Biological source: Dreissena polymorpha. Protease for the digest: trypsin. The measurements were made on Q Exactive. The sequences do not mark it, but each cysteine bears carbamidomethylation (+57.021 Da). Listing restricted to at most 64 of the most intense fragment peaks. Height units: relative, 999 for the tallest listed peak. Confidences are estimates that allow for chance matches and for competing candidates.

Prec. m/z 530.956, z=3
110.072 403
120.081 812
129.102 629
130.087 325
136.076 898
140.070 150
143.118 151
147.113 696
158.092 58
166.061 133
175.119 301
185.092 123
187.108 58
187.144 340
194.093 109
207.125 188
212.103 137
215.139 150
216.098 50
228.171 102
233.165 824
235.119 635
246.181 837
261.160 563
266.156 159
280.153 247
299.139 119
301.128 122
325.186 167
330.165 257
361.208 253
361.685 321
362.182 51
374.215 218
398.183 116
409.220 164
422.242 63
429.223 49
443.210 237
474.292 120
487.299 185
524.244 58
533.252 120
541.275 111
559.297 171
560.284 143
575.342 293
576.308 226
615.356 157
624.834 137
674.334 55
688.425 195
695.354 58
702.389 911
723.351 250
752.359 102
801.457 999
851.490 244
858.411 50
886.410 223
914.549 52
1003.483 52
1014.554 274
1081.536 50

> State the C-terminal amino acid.
K = lysine.

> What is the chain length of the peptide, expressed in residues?
13 amino acid residues.

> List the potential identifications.
QTIPHYYLTIDVK
Probability: 99%

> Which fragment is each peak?
y1+ = 147.11 | y2+ = 246.18 | y3+ = 361.21 | y4+ = 474.29 | y5+ = 575.34 | y6+ = 688.43 | y7+ = 851.49 | y8+ = 1014.55 | y9++ = 576.31 | y10++ = 624.83 | b9++ = 559.30 | y1-H2O+ = 129.10 | y1-NH3+ = 130.09 | y2-H2O+ = 228.17 | b2-H2O+ = 212.10 | b3-H2O+ = 325.19 | b4-H2O+ = 422.24 | b5-NH3+ = 560.28 | b5-H2O++ = 280.15 | b6-NH3+ = 723.35 | b6-H2O++ = 361.69 | b6-NH3++ = 362.18 | b7-NH3+ = 886.41 | b7-H2O++ = 443.21 | int. TI-CO = 187.14 | int. PH-CO = 207.13 | int. TI = 215.14 | int. PH = 235.12 | int. HY = 301.13 | int. TID = 330.17 | int. PHY = 398.18 | int. PHYYL = 674.33 | immonium H = 110.07 | immonium Y = 136.08
Likely co-fragmented peptide: FLVSQLAAGR, charge 2, m/z 531.31; its peaks: y1+ = 175.12 | b2+ = 261.16 | y4+ = 374.22 | y5+ = 487.30 | y6+ = 615.36 | y7+ = 702.39 | y8+ = 801.46 | y9+ = 914.55